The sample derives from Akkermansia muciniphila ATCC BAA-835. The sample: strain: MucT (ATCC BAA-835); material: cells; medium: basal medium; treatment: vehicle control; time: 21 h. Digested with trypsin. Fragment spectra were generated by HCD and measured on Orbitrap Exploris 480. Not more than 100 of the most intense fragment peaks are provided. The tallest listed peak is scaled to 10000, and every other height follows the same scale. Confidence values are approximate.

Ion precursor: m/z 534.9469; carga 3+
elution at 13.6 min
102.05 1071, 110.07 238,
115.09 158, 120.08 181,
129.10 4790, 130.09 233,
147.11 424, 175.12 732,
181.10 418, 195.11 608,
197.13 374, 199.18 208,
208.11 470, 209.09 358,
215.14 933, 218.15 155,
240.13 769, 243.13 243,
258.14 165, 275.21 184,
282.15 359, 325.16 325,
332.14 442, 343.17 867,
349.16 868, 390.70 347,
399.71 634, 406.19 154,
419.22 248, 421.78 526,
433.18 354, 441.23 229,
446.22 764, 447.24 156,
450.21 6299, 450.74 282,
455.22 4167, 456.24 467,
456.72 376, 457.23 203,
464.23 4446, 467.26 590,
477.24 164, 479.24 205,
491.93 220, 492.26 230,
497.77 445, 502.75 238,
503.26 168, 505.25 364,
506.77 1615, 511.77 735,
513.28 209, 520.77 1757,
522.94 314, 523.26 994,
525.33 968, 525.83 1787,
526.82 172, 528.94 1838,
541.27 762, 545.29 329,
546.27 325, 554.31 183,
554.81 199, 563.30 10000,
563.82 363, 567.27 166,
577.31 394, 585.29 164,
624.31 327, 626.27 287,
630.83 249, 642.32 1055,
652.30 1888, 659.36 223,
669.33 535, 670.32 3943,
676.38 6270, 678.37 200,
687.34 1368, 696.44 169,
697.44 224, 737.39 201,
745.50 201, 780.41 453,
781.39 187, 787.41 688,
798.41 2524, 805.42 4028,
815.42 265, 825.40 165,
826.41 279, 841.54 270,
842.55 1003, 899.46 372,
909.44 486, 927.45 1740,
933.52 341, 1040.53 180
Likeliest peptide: EGRPTEKEILTC[+71.0371]R, probability 90%
PTMs: propionamide on C12; Elemental formula: C66H115N21O23S; Calculated mass: 1601.8195 Da; Error: -0.4 ppm; Explained intensity: 73%; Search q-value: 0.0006; Protein match: Polyribonucleotide nucleotidyltransferase (pnp, B2UNA9); Residues: 80-92; Neutral mass: 1601.819 Da
Marked peaks:
- 102.05: a1
- 175.12: y1
- 197.13: internal LT-H2O
- 215.14: internal LT
- 240.13: internal EK-H2O
- 243.13: internal EI
- 258.14: internal EK
- 282.15: y4++
- 325.16: b3-H2O
- 332.14: y2-NH3
- 343.17: b3
- 349.16: y2
- 390.70: b7-H2O++
- 399.71: b7++
- 433.18: y3-NH3
- 450.21: y3
- 455.22: b8-H2O++
- 456.24: internal PTEK
- 464.23: b8++
- 467.26: y7++
- 491.93: y12+++
- 492.26: y12+++ 13C
- 511.77: b9-H2O++
- 513.28: a5
- 520.77: b9++
- 523.26: b5-H2O
- 528.94: p-H2O+++
- 541.27: b5
- 545.29: y4-H2O
- 546.27: y4-NH3
- 563.30: y4
- 577.31: b10++
- 585.29: internal PTEKE
- 630.83: y10++
- 642.32: a6
- 652.30: b6-H2O
- 670.32: b6
- 676.38: y5
- 737.39: y12++
- 780.41: b7-H2O
- 787.41: y6-H2O
- 798.41: b7
- 805.42: y6
- 899.46: a8
- 909.44: b8-H2O
- 927.45: b8
- 933.52: y7
- 1040.53: b9